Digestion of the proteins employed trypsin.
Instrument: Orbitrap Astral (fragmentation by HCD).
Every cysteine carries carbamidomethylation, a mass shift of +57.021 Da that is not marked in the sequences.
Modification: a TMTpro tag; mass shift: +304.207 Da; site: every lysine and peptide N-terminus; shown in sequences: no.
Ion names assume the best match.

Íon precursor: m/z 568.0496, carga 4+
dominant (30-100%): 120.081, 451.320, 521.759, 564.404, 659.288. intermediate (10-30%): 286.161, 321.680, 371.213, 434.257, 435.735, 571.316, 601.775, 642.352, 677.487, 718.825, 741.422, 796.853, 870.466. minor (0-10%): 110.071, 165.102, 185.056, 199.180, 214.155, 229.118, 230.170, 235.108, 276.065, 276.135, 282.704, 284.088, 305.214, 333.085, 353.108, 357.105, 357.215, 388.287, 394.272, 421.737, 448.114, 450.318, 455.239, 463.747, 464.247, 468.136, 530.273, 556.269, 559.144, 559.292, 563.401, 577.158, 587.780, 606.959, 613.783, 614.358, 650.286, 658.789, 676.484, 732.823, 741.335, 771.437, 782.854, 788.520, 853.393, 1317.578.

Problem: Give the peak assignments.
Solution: 451.32 y1 +K, 564.40 y2 +L, 282.70 y2(2+), 677.49 y3 +L, 434.26 b1 +E, 571.32 b2 +H, 286.16 b2(2+), 642.35 b3 +A, 321.68 b3(2+), 741.42 b4 +V, 371.21 b4(2+), 870.47 b5 +E, 435.74 b5(2+), 464.25 b6(2+) +G, 521.76 b7(2+) +D, 601.78 b8(2+) +C, 1317.58 b9 +D, 659.29 b9(2+), 732.82 b10(2+) +F, 796.85 b11(2+) +Q, 853.39 b12(2+) +L, 788.52 y4-NH3, 455.24 b6-H2O(2+), 650.29 b9-H2O(2+), 614.36 a3, 229.12 internal VE, 276.07 internal DC, 276.14 internal FQ, 333.09 internal GDC, 448.11 internal GDCD, 110.07 imm(H), 120.08 imm(F), 305.21 whole tag

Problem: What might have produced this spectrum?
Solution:
#1 EHAVEGDCDFQLLK (99%)

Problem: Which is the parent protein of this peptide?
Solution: Alpha-2-HS-glycoprotein (AHSG, P02765), residues 107 to 120.

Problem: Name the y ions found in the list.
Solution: y1, y2 and y3.

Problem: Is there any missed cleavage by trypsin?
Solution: None were missed.

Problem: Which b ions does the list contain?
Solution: b1, b2, b3, b4, b5, b6, b7, b8, b9, b10, b11 and b12.